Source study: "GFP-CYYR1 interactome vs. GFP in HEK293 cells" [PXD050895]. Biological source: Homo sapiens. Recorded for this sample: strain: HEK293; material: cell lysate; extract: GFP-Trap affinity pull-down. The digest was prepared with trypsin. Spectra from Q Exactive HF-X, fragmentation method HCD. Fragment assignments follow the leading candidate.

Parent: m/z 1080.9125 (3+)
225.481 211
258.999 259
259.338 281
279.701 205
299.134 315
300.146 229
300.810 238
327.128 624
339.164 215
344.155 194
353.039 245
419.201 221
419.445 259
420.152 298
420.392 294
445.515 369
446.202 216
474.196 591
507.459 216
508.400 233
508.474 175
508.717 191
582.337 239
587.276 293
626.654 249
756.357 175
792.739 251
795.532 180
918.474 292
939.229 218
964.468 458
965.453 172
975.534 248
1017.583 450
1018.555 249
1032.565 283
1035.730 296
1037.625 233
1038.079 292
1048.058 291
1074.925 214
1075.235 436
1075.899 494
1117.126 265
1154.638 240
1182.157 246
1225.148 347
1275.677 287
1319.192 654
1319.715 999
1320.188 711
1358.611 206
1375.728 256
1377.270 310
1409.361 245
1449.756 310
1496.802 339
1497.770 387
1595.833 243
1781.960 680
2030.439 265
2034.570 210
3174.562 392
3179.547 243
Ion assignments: {"1017.583": "y8", "1154.638": "y9", "1496.802": "y13", "1595.833": "y14", "975.534": "y17 2+", "1117.126": "y20 2+", "1275.677": "y23 2+", "1319.192": "y24 2+", "1375.728": "y25 2+", "344.155": "b4", "1225.148": "b24 2+", "327.128": "b4-NH3", "474.196": "b5-NH3", "587.276": "b6-NH3", "1074.925": "p-H2O 3+", "1075.235": "p-NH3 3+"}
Candidate: QSGAFLSTSEGLILQLVGDAVHPQFKEIQK, fairly confident, 90%
Modifications: none | Formula: C146H234N38O45 | Precursor error: -1.0 ppm | Explained intensity: 29% | Bond coverage: 11 of 29 | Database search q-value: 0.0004 | Protein match: Isochorismatase domain-containing protein 2 (ISOC2, Q96AB3) | Position in protein: 153-182 | Protein's organism: Homo sapiens | Observed mass: 3239.716 Da | Stretches of unproven order: Q1-A4, T8-E10, G11-I13, L14-L16, G18-V21, P23-Q24, F25-K30